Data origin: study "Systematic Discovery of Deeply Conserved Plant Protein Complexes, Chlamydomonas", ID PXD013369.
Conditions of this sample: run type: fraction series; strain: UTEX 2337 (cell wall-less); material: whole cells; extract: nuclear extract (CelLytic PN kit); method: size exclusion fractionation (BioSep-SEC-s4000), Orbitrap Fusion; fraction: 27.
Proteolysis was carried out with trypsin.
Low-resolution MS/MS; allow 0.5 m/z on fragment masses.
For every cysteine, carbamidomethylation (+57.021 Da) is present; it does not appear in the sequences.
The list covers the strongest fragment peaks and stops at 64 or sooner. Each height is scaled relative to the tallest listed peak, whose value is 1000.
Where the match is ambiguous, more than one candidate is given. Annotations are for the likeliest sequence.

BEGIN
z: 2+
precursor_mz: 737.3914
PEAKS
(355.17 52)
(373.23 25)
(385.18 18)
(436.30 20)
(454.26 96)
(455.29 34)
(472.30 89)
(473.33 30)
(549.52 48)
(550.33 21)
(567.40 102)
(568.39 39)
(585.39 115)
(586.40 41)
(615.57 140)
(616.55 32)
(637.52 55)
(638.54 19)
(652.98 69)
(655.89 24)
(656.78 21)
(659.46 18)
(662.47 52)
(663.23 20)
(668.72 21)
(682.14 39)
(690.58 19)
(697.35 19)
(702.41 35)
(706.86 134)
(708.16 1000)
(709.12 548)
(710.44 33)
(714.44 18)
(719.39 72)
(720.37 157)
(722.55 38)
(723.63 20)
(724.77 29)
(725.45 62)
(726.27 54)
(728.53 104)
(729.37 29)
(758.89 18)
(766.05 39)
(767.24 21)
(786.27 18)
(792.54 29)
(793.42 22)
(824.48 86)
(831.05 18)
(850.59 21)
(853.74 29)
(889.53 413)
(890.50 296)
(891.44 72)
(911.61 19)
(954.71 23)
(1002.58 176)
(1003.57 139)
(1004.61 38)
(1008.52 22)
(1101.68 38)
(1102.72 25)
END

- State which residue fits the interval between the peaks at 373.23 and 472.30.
  They sit 99.07 apart, and that matches valine (V) (residue mass 99.07).

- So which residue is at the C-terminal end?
  Arginine, written R.

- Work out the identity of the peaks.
  792.54 (y6), 889.53 (y7), 1002.58 (y8), 1101.68 (y9), 373.23 (b4), 472.30 (b5), 585.39 (b6), 1008.52 (b9), 355.17 (b4-H2O), 454.26 (b5-H2O), 567.40 (b6-H2O), 728.53 (parent-H2O++), 455.29 (b5-H2O iso1), 473.33 (b5 iso1), 568.39 (b6-H2O iso1), 586.40 (b6 iso1), 890.50 (y7 iso1), 1003.57 (y8 iso1), 1102.72 (y9 iso1)

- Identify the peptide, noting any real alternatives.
  SITAVIPYYGYAR, very strong

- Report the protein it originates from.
  ribose-phosphate diphosphokinase (CHLRE_08g378850v5, A0A2K3DHX3), residues 186 to 198.